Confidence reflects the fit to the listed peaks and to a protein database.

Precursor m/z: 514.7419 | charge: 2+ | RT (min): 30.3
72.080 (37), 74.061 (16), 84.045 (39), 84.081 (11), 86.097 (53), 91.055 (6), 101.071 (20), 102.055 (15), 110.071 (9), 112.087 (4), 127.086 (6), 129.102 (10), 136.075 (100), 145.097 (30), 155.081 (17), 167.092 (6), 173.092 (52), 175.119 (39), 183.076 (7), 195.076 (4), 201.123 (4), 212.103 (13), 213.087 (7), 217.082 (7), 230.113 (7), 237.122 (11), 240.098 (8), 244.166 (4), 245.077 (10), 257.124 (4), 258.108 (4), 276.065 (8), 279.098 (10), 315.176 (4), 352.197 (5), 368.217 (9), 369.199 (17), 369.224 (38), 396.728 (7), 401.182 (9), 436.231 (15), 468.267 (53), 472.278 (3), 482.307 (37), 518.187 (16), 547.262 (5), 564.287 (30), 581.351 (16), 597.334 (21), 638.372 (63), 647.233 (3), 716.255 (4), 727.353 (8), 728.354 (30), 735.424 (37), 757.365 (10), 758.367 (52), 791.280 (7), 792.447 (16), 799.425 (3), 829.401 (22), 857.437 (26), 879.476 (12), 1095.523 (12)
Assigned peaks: [(74.06, "Imm-T"), (84.05, "Imm-E-H2O"), (101.07, "Imm-Q"), (102.06, "a1"), (112.09, "Imm-R-NH3"), (136.08, "Imm-Y"), (173.09, "a2"), (175.12, "y1"), (183.08, "b2-H2O"), (436.23, "y3"), (547.26, "y4-NH3"), (564.29, "y4"), (727.35, "y5")]
Possible sequences:
#1 EATYQNFR - 99%
Modifications: none | Calculated mass: 1027.4723 Da | Error: -3.0 ppm | Share of listed intensity explained: 30% | Backbone bonds with an ion: 4 of 7 | Taxon: Schistosoma mansoni | Measured neutral mass: 1027.469 Da | Residues the ladder does not order: E1-T3, N6-F7
Likely interfering peptide: TAVC[Carbamidomethyl]DIPPR [z=2] - y3 369.22, y4 482.31, y5 597.33, y6 757.37

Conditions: Origin (species): Schistosoma mansoni. Experimental condition: material: esophageal fragment of adult worm; time: adult, 45 days after mouse infection. Proteins were proteolysed with trypsin. The instrument in this experiment was Q Exactive HF.